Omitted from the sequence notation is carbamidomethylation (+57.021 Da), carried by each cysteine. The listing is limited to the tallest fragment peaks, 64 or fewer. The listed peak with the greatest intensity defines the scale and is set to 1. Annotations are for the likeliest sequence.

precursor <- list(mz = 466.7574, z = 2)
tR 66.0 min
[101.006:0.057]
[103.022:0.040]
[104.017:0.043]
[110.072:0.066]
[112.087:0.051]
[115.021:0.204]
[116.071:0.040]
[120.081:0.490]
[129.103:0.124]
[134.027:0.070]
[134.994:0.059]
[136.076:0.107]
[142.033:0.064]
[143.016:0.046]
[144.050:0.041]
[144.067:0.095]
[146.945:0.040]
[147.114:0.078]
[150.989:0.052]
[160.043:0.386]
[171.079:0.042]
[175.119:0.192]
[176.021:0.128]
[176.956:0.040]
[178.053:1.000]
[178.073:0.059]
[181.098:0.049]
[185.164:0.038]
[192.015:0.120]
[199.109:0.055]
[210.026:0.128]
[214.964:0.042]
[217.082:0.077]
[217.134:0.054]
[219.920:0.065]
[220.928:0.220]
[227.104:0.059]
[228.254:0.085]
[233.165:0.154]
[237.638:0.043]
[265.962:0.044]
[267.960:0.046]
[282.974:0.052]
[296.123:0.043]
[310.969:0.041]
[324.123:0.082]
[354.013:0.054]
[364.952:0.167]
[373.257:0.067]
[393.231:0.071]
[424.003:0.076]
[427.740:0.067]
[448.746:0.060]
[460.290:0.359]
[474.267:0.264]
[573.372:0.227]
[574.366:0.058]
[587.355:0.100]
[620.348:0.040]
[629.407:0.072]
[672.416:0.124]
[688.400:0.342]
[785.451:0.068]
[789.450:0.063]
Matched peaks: 175.119 (y1 +R) | 373.257 (y3 +VV) | 460.290 (y4 +S) | 573.372 (y5 +I) | 688.400 (y6 +D) | 789.450 (y7 +T) | 144.067 (b1 +[+42.0106]-T) | 227.104 (b2-18) | 116.071 (a1) | 112.087 (imm(R-17))
Possible sequences: {"[+42.0106]-TTDISVVR": 0.99}
Mods: acetylation on the N-terminus
Elemental formula: C39H69N11O15
Monoisotopic mass: 931.4975 Da
Error: +3.0 ppm
Intensity explained: 20%
Bonds covered: 6 of 7
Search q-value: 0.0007
Measured neutral mass: 931.500 Da
Order not shown by the fragments: none

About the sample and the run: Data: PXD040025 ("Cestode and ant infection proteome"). Species sampled: Temnothorax nylanderi. The enzyme used for digestion was trypsin. The mass spectrometer used was Q Exactive HF, with HCD as the fragmentation method.